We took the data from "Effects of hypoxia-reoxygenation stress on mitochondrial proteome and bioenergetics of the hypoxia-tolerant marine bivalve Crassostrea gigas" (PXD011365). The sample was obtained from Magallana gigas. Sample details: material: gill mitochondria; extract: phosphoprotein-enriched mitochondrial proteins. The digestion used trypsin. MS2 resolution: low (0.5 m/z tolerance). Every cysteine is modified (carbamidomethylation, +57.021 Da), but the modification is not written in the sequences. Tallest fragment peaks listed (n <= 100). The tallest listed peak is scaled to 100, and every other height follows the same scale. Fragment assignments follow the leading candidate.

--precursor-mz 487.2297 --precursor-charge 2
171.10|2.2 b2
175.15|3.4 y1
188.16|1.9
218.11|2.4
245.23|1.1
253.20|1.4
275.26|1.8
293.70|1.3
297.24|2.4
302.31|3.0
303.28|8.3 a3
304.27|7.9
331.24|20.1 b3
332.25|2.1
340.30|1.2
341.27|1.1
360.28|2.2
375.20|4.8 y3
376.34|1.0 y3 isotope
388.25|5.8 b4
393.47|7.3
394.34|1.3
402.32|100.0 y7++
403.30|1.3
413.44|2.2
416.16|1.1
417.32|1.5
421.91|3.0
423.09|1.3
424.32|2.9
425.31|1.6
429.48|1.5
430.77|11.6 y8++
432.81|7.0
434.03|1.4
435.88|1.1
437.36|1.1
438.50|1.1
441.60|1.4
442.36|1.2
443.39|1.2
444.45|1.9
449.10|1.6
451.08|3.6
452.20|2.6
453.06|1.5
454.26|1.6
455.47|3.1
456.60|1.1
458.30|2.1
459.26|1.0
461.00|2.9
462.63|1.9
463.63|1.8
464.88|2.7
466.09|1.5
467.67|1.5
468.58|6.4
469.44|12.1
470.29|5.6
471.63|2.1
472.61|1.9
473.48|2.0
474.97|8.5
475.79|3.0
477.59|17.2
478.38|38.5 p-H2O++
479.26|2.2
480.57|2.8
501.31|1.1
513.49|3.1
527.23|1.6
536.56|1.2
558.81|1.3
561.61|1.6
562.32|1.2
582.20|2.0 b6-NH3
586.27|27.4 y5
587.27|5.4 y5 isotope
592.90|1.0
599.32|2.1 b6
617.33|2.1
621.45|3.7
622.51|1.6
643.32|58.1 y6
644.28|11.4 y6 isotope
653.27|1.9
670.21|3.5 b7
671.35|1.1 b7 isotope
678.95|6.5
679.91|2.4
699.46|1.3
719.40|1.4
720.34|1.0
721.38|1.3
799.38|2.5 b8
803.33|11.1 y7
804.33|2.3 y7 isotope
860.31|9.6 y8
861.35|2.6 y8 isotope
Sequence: LGCGPNAER, very strong, 99%
Calculated mass: 972.4447 Da; Mass error: +0.1 ppm; Share of listed intensity explained: 62%; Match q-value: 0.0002; Observed mass: 972.445 Da